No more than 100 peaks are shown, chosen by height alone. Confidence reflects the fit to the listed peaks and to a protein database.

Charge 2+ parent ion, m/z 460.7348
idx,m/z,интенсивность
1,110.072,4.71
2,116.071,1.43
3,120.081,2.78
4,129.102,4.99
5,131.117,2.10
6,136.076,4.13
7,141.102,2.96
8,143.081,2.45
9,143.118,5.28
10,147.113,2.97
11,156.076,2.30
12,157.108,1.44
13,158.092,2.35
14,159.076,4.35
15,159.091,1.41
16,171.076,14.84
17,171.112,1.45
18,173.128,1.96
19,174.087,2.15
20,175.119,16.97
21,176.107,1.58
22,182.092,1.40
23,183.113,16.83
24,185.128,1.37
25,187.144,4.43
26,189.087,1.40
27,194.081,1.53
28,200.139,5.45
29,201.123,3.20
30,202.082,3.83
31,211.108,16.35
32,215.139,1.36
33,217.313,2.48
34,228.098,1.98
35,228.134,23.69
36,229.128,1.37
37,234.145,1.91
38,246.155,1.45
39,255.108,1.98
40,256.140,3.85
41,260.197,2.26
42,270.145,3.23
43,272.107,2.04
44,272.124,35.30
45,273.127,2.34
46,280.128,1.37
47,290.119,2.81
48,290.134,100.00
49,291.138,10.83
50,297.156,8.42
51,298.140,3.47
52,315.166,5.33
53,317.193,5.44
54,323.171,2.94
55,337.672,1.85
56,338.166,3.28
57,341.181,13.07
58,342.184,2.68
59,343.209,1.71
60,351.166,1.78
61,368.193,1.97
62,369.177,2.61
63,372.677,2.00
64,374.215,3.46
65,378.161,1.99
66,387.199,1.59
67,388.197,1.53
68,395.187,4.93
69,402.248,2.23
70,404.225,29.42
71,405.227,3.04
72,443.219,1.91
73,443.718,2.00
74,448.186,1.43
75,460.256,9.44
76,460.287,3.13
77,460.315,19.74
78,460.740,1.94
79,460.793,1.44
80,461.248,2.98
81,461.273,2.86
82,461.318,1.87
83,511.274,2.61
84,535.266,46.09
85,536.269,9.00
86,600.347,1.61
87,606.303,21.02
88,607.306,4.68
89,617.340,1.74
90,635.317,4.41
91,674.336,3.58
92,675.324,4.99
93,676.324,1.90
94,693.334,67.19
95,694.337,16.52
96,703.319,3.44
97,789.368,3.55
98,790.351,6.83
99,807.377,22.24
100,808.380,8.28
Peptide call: LNSAMSAAR, 99%
Precursor mass error: +0.5 ppm
Intensity explained: 49%
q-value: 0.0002
Protein match: S-adenosylmethionine synthase (A0A0F7SXZ6)
Residues whose order the peaks leave open: none
What each peak is: 693.334 [y7]; 535.266 [y5]; 404.225 [y4]; 228.134 [b2]; 807.377 [y8]; 606.303 [y6]; 175.119 [y1]; 694.337 [y7 iso1]; 211.108 [b2-NH3]; 536.269 [y5 iso1]; 297.156 [b3-H2O]; 808.380 [y8 iso1]; 790.351 [y8-NH3]; 200.139 [a2]; 317.193 [y3]; 315.166 [b3]; 395.187 [y8-H2O^2]; 607.306 [y6 iso1]; 159.076 [internal SA]; 202.082 [internal NS]; 789.368 [y8-H2O]; 298.140 [b3-NH3]; 338.166 [y7-H2O^2]; 405.227 [y4 iso1]; 369.177 [b4-NH3]; 143.081 [internal AA]; 158.092 [y1-NH3]; 174.087 [internal NS-CO]; 368.193 [b4-H2O]; 387.199 [y4-NH3]; 246.155 [y2]; 157.108 [y1-H2O]; 229.128 [y2-NH3]

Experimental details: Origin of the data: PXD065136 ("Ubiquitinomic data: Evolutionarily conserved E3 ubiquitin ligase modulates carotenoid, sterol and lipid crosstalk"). The sample was prepared from Phaffia rhodozyma. Sample details: strain: CBS 6938; material: cells; time: 12 h culture; extract: K-ε-GG ubiquitin remnant peptide enrichment. Digestion was done with trypsin. Fragment spectra were generated by HCD and measured on Q Exactive HF-X.